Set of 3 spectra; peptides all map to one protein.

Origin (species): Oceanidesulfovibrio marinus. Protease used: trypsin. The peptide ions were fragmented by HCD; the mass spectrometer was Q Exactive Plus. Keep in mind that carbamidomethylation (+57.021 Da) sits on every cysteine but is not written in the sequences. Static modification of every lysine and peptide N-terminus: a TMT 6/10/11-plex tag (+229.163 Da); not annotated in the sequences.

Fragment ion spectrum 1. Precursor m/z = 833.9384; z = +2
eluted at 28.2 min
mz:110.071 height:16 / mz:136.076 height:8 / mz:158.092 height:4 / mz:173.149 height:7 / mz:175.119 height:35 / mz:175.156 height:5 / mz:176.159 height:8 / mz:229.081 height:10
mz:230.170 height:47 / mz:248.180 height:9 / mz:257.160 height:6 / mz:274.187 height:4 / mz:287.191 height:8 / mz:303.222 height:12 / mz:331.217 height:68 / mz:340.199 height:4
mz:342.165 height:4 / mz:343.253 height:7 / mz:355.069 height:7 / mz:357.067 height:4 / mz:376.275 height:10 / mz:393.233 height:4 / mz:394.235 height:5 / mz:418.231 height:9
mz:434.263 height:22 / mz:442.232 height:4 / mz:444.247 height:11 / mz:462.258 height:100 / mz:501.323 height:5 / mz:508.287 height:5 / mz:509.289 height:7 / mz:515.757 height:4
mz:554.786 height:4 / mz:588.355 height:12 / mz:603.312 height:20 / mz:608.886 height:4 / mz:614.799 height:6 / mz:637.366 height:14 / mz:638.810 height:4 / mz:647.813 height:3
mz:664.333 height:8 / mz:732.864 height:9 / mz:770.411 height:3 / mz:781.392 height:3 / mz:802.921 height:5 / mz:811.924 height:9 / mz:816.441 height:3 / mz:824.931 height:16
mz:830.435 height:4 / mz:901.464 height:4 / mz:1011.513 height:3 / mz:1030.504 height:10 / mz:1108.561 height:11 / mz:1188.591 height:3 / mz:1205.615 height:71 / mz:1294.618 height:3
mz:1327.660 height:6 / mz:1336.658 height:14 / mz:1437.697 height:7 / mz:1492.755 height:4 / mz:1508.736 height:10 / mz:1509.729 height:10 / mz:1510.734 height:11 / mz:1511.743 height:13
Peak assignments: y1 = 175.119 | y2 = 274.187 | y5 = 637.366 | y9 = 1011.513 | y10 = 1108.561 | y10++ = 554.786 | y11 = 1205.615 | y11++ = 603.312 | y12 = 1336.658 | b1 = 331.217 | b2 = 462.258 | b6 = 830.435 | b7 = 901.464 | b8 = 1030.504 | b10 = 1294.618 | b12 = 1492.755 | y1-NH3 = 158.092 | y2-NH3 = 257.160 | y11-NH3 = 1188.591 | b2-H2O = 444.247 | a1 = 303.222 | a2 = 434.263 | prec-H2O++ = 824.931 | imm. Y = 136.076 | whole tag = 230.170
First choice: TMPPSSAEYTVVR - 99%

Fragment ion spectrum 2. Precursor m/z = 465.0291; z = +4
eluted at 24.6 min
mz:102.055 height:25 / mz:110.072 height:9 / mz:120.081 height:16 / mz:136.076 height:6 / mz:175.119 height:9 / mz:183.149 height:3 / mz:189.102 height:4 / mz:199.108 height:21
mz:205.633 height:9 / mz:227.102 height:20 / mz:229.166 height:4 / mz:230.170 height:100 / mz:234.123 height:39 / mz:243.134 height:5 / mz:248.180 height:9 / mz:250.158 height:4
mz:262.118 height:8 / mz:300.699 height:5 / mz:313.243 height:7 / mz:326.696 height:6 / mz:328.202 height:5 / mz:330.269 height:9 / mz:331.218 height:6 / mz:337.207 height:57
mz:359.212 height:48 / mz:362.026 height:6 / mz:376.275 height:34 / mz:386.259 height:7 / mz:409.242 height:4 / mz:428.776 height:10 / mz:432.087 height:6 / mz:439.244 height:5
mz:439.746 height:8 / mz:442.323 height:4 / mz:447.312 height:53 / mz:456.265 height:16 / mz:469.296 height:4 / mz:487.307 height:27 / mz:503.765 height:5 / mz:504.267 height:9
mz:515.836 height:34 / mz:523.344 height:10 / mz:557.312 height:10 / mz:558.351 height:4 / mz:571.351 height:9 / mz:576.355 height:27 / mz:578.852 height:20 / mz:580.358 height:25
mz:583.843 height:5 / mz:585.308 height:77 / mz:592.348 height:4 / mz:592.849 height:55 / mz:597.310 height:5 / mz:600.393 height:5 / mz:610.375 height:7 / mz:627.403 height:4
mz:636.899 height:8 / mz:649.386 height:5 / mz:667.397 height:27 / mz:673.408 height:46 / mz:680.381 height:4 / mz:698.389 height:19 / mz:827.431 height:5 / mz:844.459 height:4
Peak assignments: y1 = 376.275 | y2 = 447.312 | y3 = 576.355 | y4 = 673.408 | y4++ = 337.207 | y5++ = 515.836 | y6++ = 580.358 | y7++ = 636.899 | b1 = 359.212 | b2 = 456.265 | b3 = 585.308 | b4 = 698.389 | b5 = 827.431 | b6++ = 592.849 | y4-H2O++ = 328.202 | y6-H2O++ = 571.351 | b4-H2O = 680.381 | b6-H2O++ = 583.843 | a1 = 331.218 | a3 = 557.312 | internal PE-CO = 199.108 | internal PE = 227.102 | internal EI = 243.134 | internal EK-H2O = 469.296 | internal EK = 487.307 | internal IEK = 600.393 | imm. E = 102.055 | whole tag = 230.170
First choice: EPEIEKPEAK - 99%

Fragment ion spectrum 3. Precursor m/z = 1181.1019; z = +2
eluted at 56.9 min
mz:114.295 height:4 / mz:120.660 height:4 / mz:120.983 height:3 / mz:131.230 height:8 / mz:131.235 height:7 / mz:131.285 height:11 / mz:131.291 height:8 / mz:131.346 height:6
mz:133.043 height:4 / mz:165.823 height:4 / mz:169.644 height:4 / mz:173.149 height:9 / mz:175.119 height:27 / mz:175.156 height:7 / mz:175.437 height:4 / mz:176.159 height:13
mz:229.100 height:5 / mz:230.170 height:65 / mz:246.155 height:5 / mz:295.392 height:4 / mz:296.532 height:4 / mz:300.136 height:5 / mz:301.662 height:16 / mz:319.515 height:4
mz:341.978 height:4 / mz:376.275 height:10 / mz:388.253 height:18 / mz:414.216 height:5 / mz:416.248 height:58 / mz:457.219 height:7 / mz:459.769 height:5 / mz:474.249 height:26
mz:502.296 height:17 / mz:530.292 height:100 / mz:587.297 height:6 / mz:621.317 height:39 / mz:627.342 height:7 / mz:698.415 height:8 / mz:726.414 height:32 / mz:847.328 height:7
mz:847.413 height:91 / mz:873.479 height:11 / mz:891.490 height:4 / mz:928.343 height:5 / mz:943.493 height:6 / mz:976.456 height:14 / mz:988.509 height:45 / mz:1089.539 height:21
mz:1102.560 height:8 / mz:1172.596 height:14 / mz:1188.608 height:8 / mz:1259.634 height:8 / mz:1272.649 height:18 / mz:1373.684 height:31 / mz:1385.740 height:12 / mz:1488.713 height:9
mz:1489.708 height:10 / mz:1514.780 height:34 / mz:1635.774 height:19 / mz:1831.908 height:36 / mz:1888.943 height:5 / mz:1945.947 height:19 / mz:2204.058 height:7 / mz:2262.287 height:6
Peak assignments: y1 = 175.119 | y2 = 246.155 | y4 = 474.249 | y5 = 621.317 | y7 = 847.413 | y8 = 976.456 | y9 = 1089.539 | y10 = 1188.608 | y11 = 1259.634 | y12 = 1373.684 | y13 = 1488.713 | y14 = 1635.774 | y16 = 1831.908 | y17 = 1945.947 | b1 = 416.248 | b2 = 530.292 | b3 = 627.342 | b4 = 726.414 | b5 = 873.479 | b6 = 988.509 | b7 = 1102.560 | b9 = 1272.649 | b10 = 1385.740 | b11 = 1514.780 | y4-NH3 = 457.219 | a1 = 388.253 | a2 = 502.296 | a4 = 698.415 | internal PM = 229.100 | internal PMA = 300.136 | whole tag = 230.170 | y13 isotope = 1489.708
First choice: WNPVFDNAVLEPEFPMAR - 99%

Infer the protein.
Lon protease (lon, A0ABX6NC79).

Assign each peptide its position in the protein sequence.
EPEIEKPEAK (65-74), WNPVFDNAVLEPEFPMAR (108-125), TMPPSSAEYTVVR (292-304).

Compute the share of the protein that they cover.
41 of 822 amino acid residues (5%).